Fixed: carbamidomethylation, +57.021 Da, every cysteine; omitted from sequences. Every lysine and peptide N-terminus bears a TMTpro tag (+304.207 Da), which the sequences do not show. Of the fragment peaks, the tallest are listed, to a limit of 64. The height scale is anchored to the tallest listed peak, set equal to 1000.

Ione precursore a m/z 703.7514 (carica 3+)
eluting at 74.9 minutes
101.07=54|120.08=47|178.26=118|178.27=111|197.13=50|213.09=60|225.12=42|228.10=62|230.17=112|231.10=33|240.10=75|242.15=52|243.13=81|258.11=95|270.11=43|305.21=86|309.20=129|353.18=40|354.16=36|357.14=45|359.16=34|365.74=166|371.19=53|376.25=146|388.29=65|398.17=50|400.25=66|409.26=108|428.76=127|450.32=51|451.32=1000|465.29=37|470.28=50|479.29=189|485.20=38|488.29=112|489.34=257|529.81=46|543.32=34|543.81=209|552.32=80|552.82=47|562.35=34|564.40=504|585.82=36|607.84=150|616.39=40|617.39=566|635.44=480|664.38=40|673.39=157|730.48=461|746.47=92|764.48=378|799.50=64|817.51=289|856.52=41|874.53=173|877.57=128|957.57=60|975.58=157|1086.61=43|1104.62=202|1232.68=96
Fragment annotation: 451.32 (y1 +K) | 564.40 (y2 +L) | 635.44 (y3 +A) | 764.48 (y4 +E) | 877.57 (y5 +L) | 376.25 (b1 +A) | 489.34 (b2 +I) | 617.39 (b3 +Q) | 730.48 (b4 +L) | 817.51 (b5 +S) | 874.53 (b6 +G) | 975.58 (b7 +T) | 1104.62 (b8 +E) | 1232.68 (b9 +Q) | 746.47 (y4-18) | 799.50 (b5-18) | 856.52 (b6-18) | 957.57 (b7-18) | 1086.61 (b8-18) | 213.09 (internal TE-18) | 225.12 (internal LE-18) | 231.10 (internal TE) | 240.10 (internal EQ-18) | 242.15 (internal IQ) | 243.13 (internal LE) | 258.11 (internal EQ) | 353.18 (internal EQL-18) | 359.16 (internal TEQ) | 371.19 (internal EQL) | 101.07 (Imm-Q) | 305.21 (cleaved tag)
Best hit: AIQLSGTEQLEALK (0.99)
Formula: C81[13C]14H163N19[15N]4O29
Intensity explained: 69%
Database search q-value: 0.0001
Protein match: COP9 signalosome complex subunit 4 (Cops4, O88544)

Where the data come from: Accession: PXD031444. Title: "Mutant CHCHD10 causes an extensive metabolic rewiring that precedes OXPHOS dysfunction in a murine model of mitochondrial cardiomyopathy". The sample originates from Mus musculus. Sample details: material: heart. enzyme=trypsin. The peptide ions were fragmented by HCD; the mass spectrometer was Orbitrap Fusion Lumos.